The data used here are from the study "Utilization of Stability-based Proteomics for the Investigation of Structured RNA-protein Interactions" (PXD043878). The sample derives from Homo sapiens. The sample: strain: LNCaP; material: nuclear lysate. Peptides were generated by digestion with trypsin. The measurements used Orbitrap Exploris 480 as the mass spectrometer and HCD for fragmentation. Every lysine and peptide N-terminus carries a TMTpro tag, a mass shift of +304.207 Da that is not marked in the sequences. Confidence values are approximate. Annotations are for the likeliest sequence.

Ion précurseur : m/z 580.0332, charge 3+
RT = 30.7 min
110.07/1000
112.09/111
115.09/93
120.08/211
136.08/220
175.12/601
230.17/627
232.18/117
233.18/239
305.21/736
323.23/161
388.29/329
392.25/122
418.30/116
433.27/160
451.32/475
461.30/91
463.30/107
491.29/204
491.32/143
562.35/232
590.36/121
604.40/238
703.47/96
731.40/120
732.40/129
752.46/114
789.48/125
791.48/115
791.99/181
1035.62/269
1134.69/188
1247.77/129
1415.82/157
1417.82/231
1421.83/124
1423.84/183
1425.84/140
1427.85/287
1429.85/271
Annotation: 175.12 = y1, 1035.62 = y7, 1134.69 = y8, 1247.77 = y9, 392.25 = b1, 491.32 = b2, 604.40 = b3, 703.47 = b4, 112.09 = immonium R-NH3, 305.21 = intact tag
Peptide candidates:
* SVLVSAGNVKR [99%]
Error: +1.1 ppm | Matched intensity: 28% | Backbone bonds with an ion: 5 of 10 | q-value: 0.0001 | Neutral mass: 1737.078 Da